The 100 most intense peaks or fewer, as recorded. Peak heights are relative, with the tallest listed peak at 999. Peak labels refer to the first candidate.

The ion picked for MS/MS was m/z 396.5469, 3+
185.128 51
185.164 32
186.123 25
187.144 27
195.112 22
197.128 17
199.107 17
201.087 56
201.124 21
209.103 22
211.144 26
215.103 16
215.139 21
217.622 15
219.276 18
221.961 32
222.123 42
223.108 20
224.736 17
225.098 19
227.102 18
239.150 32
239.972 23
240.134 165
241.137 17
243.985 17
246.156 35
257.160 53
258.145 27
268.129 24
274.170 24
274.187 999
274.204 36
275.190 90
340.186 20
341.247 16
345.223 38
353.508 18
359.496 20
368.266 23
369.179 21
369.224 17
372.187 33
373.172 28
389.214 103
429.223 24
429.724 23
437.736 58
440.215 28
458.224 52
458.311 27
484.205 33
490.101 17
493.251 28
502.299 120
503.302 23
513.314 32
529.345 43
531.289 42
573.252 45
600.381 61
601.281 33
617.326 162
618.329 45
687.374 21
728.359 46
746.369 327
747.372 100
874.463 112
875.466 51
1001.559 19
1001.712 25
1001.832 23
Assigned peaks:
274.187 y2
389.214 y3
195.112 y3^2+
502.299 y4
617.326 y5
746.369 y6
874.463 y7
437.736 y7^2+
185.128 b2
257.160 y2-NH3
372.187 y3-NH3
728.359 y6-H2O
429.223 y7-NH3^2+
493.251 y8-H2O^2+
201.087 internal AE
215.103 internal DV
240.134 internal EK-H2O
258.145 internal EK
373.172 internal KED
458.224 internal AEKE
241.137 internal EK-H2O isotope
275.190 y2 isotope
429.724 y7-NH3^2+ isotope
503.302 y4 isotope
618.329 y5 isotope
747.372 y6 isotope
875.466 y7 isotope
First choice: LAEKEDLDVR (confidence 0.99)
Theoretical neutral mass: 1186.6194 Da
Precursor mass error: -0.4 ppm
Matched intensity: 70%
Backbone bonds with an ion: 7 of 9
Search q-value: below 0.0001
Organism: Chlorobaculum tepidum
Precursor neutral mass: 1186.619 Da
Probable co-eluting peptide: GGM[+15.9949]TSHAALVAR (3+, m/z 396.21): y2 246.156, y3 345.223, y4 458.311, y5 529.345, y6 600.381

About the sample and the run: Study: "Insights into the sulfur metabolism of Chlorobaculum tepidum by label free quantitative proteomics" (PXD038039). The analysed material came from Chlorobaculum tepidum TLS. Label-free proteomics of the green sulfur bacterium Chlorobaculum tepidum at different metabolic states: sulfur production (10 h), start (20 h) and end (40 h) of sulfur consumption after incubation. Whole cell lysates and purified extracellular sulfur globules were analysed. Recorded for this sample: material: whole cell lysate; time: 40 hours post incubation. Peptides were produced with trypsin as the protease. Fragmentation type: HCD.